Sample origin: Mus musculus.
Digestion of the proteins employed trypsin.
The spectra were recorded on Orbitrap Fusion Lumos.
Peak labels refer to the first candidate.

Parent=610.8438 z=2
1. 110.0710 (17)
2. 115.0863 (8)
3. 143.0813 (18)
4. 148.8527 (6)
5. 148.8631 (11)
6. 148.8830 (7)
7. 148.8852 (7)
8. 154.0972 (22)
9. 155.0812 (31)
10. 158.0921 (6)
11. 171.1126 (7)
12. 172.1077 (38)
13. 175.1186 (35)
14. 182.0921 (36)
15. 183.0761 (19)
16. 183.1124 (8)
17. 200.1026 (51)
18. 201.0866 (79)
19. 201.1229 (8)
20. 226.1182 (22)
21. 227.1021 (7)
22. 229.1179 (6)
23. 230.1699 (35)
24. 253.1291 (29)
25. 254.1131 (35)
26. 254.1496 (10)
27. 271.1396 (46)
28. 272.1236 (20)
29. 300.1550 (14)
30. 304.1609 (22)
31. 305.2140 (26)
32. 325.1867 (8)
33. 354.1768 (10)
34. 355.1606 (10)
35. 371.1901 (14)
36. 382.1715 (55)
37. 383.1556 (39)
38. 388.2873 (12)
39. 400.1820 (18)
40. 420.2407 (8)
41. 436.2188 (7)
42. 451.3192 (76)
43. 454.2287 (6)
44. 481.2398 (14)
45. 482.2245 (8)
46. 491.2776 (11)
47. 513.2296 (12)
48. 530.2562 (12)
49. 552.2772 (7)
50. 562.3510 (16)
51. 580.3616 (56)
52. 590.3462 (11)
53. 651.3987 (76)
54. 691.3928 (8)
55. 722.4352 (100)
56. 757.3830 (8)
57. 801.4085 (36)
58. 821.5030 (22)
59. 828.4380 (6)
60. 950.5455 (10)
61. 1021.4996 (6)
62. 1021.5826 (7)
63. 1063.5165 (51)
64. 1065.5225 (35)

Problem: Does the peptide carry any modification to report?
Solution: Yes; a TMTpro tag on K9.

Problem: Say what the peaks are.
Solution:
* 722.4352 = y4
* 201.0866 = internal AE
* 651.3987 = y3
* 451.3192 = y1
* 580.3616 = y2
* 382.1715 = b4-H2O
* 200.1026 = b2
* 271.1396 = b3
* 383.1556 = b4-NH3
* 172.1077 = a2
* 182.0921 = b2-H2O
* 254.1131 = b3-NH3
* 253.1291 = b3-H2O
* 305.2140 = whole tag
* 821.5030 = y5
* 272.1236 = internal AAE
* 183.0761 = b2-NH3
* 400.1820 = b4
* 143.0813 = internal AA
* 562.3510 = y2-H2O
* 300.1550 = internal AEV
* 371.1901 = internal AAEV
* 481.2398 = b5-H2O
* 950.5455 = y6
* 482.2245 = b5-NH3
* 201.1229 = internal EV-CO
* 115.0863 = internal AA-CO
* 171.1126 = internal VA
* 552.2772 = b6-H2O
* 1021.5826 = y7
* 229.1179 = internal EV

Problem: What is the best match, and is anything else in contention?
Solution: QAAEVAAEK(tmtpro)
Certainty: 99%

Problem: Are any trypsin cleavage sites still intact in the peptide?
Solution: None were missed.